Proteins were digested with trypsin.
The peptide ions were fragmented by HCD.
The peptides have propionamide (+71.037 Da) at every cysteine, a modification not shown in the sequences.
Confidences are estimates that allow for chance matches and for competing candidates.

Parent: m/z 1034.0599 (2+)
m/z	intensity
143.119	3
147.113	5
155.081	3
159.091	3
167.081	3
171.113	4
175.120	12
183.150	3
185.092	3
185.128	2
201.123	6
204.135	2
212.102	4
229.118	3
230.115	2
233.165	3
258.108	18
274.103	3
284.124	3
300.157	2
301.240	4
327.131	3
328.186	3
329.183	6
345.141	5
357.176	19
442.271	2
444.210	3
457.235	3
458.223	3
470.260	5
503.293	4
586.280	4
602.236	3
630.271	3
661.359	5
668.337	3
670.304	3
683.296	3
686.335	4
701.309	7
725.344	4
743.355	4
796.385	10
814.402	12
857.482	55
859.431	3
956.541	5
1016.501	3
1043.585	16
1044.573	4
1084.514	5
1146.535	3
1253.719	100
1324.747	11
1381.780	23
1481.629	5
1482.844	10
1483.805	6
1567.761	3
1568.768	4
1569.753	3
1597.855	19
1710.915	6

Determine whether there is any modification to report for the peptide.
Nope.

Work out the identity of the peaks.
y(1) 175.120, y(5) 503.293, y(7) 661.359, y(9) 857.482, y(10) 956.541, y(11) 1043.585, y(13) 1253.719, y(14) 1324.747, y(15) 1381.780, y(16) 1482.844, y(17) 1597.855, y(18) 1710.915, b(3) 258.108, b(4) 357.176, b(5) 470.260, b(7) 686.335, b(8) 743.355, b(9) 814.402, b(8)-H2O 725.344, b(9)-H2O 796.385, a(3) 230.115, a(4) 329.183, LG-CO internal 143.119, LG internal 171.113, IS internal 201.123, EV internal 229.118, DTG internal 274.103, AEV internal 300.157, VID internal 328.186, DTGA internal 345.141

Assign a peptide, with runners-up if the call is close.
GAEVIDTGAPISVPVGTGTLGR (prob. 0.99)

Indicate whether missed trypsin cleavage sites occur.
Zero.

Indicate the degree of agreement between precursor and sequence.
From the calculated m/z, 1034.0577, an error of +2.2 ppm follows.

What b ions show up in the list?
b3, b4, b5, b7, b8 and b9.

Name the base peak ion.
The ion at m/z 1253.719 is y(13), corresponding to the last 13 residues (PISVPVGTGTLGR), charge 1+.